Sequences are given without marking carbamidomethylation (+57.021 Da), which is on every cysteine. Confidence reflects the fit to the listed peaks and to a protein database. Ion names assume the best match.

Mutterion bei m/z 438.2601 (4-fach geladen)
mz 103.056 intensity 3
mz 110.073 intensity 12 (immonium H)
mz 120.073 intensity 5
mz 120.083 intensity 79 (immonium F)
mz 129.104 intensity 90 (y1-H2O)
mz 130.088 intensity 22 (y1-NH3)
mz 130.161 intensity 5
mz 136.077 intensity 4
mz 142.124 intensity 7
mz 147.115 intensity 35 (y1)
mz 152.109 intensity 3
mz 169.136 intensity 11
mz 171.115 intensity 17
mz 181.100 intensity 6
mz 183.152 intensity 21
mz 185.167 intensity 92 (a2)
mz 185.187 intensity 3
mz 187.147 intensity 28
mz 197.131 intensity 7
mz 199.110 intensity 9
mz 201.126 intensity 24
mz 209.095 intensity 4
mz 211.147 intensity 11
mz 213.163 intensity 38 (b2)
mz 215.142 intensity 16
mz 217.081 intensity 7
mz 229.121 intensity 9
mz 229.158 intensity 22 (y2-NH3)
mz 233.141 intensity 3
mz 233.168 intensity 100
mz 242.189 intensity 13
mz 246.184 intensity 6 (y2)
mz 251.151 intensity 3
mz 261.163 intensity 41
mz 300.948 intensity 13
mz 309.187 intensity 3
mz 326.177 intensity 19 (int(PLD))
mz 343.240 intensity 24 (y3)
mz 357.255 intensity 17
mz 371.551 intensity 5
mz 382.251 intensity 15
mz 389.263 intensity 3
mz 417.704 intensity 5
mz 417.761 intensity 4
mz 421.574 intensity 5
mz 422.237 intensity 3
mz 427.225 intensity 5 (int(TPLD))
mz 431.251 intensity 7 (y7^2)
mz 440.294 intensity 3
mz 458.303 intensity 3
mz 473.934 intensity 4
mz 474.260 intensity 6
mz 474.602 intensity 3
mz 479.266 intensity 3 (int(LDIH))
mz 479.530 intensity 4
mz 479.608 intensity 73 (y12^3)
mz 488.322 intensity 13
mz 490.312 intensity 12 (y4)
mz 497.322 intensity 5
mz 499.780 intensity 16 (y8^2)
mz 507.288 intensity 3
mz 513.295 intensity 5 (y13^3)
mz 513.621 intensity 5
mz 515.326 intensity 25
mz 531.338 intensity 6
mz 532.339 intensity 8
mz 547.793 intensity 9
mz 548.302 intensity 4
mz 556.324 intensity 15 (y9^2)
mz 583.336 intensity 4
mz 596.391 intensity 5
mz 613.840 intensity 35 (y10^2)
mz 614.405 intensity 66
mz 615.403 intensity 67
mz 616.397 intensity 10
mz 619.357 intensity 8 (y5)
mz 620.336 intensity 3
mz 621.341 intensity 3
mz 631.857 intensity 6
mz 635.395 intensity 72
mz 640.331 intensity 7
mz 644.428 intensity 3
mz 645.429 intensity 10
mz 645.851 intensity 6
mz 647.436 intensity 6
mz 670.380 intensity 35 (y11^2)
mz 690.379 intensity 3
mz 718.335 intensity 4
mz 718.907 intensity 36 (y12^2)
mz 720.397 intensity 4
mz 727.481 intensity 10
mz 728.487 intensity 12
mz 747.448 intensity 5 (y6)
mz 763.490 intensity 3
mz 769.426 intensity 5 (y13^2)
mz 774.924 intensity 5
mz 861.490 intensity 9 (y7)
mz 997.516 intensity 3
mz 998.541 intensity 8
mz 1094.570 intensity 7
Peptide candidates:
* VLTPLDIHNKEFPVK (0.99)
Modified residues: none | Formula: C82H132N20O22 | Precursor error: +16.4 ppm | Intensity explained: 45% | Residues the ladder does not order: V1-L2

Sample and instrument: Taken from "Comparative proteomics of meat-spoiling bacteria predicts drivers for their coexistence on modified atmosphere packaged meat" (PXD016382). The sample: material: bacterial cells; medium: meat simulation medium; time: exponential growth phase. The proteins were cleaved with trypsin. The fragmentation method was HCD, and the measurements were made on Q Exactive HF-X.